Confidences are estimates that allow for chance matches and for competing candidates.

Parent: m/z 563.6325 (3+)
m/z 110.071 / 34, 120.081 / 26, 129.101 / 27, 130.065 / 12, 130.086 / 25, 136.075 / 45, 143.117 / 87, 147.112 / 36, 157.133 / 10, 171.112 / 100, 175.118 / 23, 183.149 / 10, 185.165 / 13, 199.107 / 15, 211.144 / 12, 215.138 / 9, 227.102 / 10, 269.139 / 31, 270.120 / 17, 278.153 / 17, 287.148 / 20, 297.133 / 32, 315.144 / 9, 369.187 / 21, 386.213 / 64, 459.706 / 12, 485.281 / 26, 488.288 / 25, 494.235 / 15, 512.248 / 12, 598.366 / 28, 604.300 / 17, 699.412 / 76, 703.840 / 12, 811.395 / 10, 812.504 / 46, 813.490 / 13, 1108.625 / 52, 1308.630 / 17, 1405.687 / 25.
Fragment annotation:
110.071  H immonium
120.081  F immonium
129.101  y1-H2O+
130.086  y1-NH3+
136.075  Y immonium
143.117  a2+
147.112  y1+
171.112  b2+
183.149  internal LP-CO
199.107  internal PT
211.144  internal LP
278.153  y2+
488.288  y4+
604.300  y11++
1308.630  y12+
1405.687  y13+
Candidates:
1) AVLPTGAGSHYFPLMK (90%)
Modified residues: none
Elemental formula: C79H121N19O20S
Monoisotopic mass: 1687.8756 Da
Error: +0.0 ppm
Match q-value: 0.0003

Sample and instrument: The peptides come from proteins digested with trypsin. Mass spectrometer used: Q Exactive. Fragment peaks have been charge-reduced to 1+ wherever their charge could be determined.